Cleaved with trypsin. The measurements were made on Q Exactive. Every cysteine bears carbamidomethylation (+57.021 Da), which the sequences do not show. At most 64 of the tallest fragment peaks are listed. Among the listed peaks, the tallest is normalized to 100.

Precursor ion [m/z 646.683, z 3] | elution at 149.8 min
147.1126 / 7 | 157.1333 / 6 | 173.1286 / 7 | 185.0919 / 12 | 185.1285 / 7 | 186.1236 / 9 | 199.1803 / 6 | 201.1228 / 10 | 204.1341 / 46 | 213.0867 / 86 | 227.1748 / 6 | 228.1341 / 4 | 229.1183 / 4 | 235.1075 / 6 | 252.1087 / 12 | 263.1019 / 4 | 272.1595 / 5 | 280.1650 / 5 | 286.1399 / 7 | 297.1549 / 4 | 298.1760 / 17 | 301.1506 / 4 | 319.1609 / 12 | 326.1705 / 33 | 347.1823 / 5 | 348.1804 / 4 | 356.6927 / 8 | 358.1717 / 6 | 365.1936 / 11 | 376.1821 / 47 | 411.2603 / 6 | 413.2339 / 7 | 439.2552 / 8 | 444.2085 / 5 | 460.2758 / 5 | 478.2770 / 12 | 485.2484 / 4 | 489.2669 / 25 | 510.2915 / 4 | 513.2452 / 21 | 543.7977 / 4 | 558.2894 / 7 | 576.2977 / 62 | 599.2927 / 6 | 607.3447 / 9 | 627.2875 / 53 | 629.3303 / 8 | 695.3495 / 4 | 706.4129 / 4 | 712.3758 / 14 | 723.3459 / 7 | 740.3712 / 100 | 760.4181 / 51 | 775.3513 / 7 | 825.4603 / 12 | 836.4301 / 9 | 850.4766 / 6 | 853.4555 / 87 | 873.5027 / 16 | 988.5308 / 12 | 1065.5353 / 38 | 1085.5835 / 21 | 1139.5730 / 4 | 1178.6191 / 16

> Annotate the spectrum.
y1 +K: 147.1126
y2 +G: 204.1341
y3 +D: 319.1609
y5 +IG: 489.2669
y6 +S: 576.2977
y8 +LA: 760.4181
y9 +I: 873.5027
y10 +D: 988.5308
y11 +P: 1085.5835
b2 +DF: 263.1019
b3 +I: 376.1821
b4 +H: 513.2452
b5 +N: 627.2875
b6 +L: 740.3712
b7 +L: 853.4555
b9 +PD: 1065.5353
b10 +I: 1178.6191
y2-H2O: 186.1236
y3-H2O: 301.1506
y6-H2O: 558.2894
y7-H2O: 629.3303
b3-H2O: 358.1717
b6-NH3: 723.3459
b7-NH3: 836.4301
a2: 235.1075
a4: 485.2484
a5: 599.2927
a6: 712.3758
a7: 825.4603
internal LA-CO: 157.1333
internal SI-CO: 173.1286
internal PD-CO: 185.0919
internal LA: 185.1285
internal LL-CO: 199.1803
internal SI: 201.1228
internal PD: 213.0867
internal LL: 227.1748
internal NL: 228.1341
internal DI: 229.1183
internal HN: 252.1087
internal LAS: 272.1595
internal IGD: 286.1399
internal LPD: 326.1705
internal IHN: 365.1936
internal LLPD: 439.2552
internal IHNL: 478.2770
internal PDILA: 510.2915

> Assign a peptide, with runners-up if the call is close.
  DFIHNLLPDILASIGDGK [99%]